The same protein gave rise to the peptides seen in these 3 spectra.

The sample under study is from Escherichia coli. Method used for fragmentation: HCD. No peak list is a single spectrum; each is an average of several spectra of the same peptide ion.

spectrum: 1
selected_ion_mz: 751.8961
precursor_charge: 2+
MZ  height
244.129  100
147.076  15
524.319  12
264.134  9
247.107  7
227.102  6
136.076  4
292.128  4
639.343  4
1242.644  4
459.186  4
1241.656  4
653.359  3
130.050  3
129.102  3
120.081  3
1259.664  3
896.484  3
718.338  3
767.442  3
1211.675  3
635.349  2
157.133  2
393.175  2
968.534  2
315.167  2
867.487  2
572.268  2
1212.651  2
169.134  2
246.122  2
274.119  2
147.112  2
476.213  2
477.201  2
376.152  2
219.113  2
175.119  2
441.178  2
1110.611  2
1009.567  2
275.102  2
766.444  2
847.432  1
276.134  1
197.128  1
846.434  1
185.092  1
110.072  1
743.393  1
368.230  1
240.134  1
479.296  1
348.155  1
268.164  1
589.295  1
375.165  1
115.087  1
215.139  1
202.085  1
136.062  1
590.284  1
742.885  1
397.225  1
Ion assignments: y1 147.08, y2 244.13, y3 315.17, y7 639.34, y8 767.44, y9 896.48, y10 1009.57, y11 1110.61, y12 1211.68, b2 292.13, b3 393.18, b12 1259.66, y1-NH3 130.05, y2-NH3 227.10, b2-H2O 274.12, b2-NH3 275.10, b3-H2O 375.17, b3-NH3 376.15, b4-H2O 476.21, b4-NH3 477.20, b5-H2O 589.30, b5-NH3 590.28, b6-H2O 718.34, b7-H2O 846.43, b12-H2O 1241.66, b12-NH3 1242.64, a2 264.13, precursor-H2O^2+ 742.89, precursor-NH3^2+ 743.39, PV-CO internal 169.13, PV internal 197.13, TL internal 215.14, PVA internal 268.16, imm(Y) 136.08, b7-H2O isotope 847.43
Possible peptides:
1. QYTTLEKPVAGAPQ, 0.99

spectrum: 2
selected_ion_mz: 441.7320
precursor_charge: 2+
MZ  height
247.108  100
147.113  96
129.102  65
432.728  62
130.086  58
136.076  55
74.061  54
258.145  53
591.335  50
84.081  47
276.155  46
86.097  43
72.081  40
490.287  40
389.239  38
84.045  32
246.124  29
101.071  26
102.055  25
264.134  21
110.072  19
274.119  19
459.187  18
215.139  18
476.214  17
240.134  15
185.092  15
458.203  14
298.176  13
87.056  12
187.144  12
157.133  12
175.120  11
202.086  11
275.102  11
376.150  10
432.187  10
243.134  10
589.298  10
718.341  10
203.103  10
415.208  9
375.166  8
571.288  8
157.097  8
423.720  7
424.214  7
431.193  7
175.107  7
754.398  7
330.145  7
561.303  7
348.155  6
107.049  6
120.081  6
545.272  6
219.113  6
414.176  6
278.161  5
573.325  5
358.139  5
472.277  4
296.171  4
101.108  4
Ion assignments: y1 147.11, y2 276.16, y3 389.24, y4 490.29, y5 591.34, y5^2+ 296.17, y6 754.40, y1-H2O 129.10, y1-NH3 130.09, y2-H2O 258.15, y4-H2O 472.28, y5-H2O 573.33, b2-H2O 274.12, b2-NH3 275.10, b3-H2O 375.17, b3-NH3 376.15, b4-H2O 476.21, b5-H2O 589.30, b6-H2O 718.34, a1 101.07, a2 264.13, precursor-H2O^2+ 432.73, TT-CO internal 175.11, TT-H2O internal 185.09, TL-CO internal 187.14, TT internal 203.10, TL internal 215.14, LE internal 243.13, imm(T) 74.06, imm(E-H2O) 84.05, imm(K-NH3) 84.08, imm(L/I) 86.10, imm(K) 101.11, imm(E) 102.06, imm(Y) 136.08
Possible peptides:
1. QYTTLEK, 0.99

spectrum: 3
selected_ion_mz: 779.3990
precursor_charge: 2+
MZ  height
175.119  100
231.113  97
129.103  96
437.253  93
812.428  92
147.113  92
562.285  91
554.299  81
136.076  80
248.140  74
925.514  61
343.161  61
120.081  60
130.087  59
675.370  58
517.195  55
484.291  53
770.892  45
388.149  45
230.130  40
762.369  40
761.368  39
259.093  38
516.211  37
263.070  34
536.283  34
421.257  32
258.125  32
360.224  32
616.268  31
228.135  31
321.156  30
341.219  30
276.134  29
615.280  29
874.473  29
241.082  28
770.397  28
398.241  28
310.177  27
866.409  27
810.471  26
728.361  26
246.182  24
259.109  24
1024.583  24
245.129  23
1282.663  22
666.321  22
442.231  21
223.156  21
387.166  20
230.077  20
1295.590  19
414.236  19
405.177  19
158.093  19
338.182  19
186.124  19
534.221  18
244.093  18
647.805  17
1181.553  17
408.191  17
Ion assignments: y1 147.11, y2 246.18, y3 360.22, y5 562.29, y6 675.37, y7 812.43, y8 925.51, y9 1024.58, y11 1282.66, b2 276.13, b3 405.18, b4 534.22, y1-H2O 129.10, y1-NH3 130.09, b2-H2O 258.13, b2-NH3 259.11, b3-H2O 387.17, b3-NH3 388.15, b4-H2O 516.21, b4-NH3 517.20, b5-H2O 615.28, b5-NH3 616.27, b6-H2O 728.36, b7-NH3 866.41, b10-NH3 1181.55, b11-NH3 1295.59, b11-H2O^2+ 647.81, a2 248.14, precursor-H2O^2+ 770.40, precursor-NH3^2+ 770.89, DN internal 230.08, EE-H2O internal 241.08, EE internal 259.09, HIS internal 338.18, imm(F) 120.08
Possible peptides:
1. QFEEVLHISDNVK, 0.99

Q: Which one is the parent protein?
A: Thiol:disulfide interchange protein DsbA (dsbA, P0AEG4).

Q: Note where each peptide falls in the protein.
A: QYTTLEK (27-33), QYTTLEKPVAGAPQ (27-40), QFEEVLHISDNVK (54-66).

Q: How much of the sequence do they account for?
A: 13% (27 of 208 residues).